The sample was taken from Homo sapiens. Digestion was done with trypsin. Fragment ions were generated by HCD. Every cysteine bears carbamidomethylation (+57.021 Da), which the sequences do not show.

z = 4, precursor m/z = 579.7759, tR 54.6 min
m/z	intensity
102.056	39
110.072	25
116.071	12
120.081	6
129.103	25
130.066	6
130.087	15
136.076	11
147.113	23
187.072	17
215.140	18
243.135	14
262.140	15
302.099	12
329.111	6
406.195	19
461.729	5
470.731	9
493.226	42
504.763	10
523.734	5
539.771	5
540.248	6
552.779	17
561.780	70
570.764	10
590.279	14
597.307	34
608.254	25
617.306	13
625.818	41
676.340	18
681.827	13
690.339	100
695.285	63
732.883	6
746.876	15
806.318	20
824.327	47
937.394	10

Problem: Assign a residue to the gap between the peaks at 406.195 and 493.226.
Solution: Delta = 87.031; match: serine (S) (residue mass 87.032).

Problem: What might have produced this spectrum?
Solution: {"ISHQRDGLTNAGELESDSGSDK": "99%"}

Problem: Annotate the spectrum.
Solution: 102.06: imm E, 110.07: imm H, 129.10: y1-H2O, 130.09: y1-NH3, 147.11: y1, 187.07: internal-GE, 215.14: internal-LT, 243.14: internal-EL, 262.14: y2, 406.20: y4, 493.23: y5, 504.76: b9^2, 552.78: b10-H2O^2, 561.78: b10^2, 597.31: b11^2, 608.25: y6, 617.31: b12-NH3^2, 625.82: b12^2, 681.83: b13-NH3^2, 690.34: b13^2, 695.29: y7, 746.88: b14^2, 806.32: y8-H2O, 824.33: y8

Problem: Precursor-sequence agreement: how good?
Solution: From the calculated m/z, 579.7729, an error of +5.1 ppm follows.